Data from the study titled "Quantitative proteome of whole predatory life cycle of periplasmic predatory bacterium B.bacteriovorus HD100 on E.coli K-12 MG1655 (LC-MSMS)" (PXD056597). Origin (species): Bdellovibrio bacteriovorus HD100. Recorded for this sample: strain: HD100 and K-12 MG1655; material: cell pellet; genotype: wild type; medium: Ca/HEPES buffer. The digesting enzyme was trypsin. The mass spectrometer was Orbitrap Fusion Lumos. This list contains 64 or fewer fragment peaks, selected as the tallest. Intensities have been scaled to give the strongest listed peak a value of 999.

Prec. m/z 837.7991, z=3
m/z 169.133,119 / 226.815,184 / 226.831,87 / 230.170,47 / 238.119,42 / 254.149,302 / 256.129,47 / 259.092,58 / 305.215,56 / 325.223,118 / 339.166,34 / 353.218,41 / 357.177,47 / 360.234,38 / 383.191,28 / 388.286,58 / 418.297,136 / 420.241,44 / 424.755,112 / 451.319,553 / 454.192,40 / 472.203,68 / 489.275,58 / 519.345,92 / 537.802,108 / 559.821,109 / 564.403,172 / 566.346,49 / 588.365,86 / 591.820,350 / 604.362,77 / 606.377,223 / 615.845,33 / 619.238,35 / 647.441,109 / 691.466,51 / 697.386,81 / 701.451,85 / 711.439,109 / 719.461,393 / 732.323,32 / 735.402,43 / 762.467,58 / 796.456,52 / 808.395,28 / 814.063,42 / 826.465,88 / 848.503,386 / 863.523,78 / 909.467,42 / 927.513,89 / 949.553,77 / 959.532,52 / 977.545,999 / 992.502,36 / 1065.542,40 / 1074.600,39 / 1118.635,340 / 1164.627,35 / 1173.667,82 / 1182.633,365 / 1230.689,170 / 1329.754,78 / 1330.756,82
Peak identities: 451.319 y1 +K(+304.21), 564.403 y2 +I, 711.439 y3 +M(+15.99), 826.465 y4 +D, 927.513 y5 +T, 1182.633 y8 +PSA, 591.820 y8++, 418.297 b1 +(+304.21)-L, 519.345 b2 +T, 606.377 b3 +S, 719.461 b4 +I, 848.503 b5 +E, 977.545 b6 +E, 1074.600 b7 +P, 1173.667 b8 +V, 1230.689 b9 +G, 1329.754 b10 +V, 647.441 y3-CH4SO, 762.467 y4-CH4SO, 1118.635 y8-CH4SO, 1164.627 y8-H2O, 559.821 y8-CH4SO++, 588.365 b3-H2O, 701.451 b4-H2O, 959.532 b6-H2O, 691.466 a4, 949.553 a6, 238.119 internal PSA-H2O, 254.149 internal PVG, 256.129 internal PSA, 259.092 internal EE, 353.218 internal PVGV, 357.177 internal PSAT, 383.191 internal EPVG, 472.203 internal PSATD, 619.238 internal PSATDM(+15.99), 305.215 tag ion, 1330.756 b10 iso1
Shortlist:
#1 (+304.21)-LTSIEEPVGVPSATDM(+15.99)IK(+304.21) [99%]
Modified residues: a TMTpro tag on the N-terminus, oxidation on M16 and a TMTpro tag on K18
Formula: C98[13C]14H189N21[15N]4O36S
Share of listed intensity explained: 79%
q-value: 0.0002
Measured neutral mass: 2510.375 Da
Order not fixed by the main ion series: P11-A13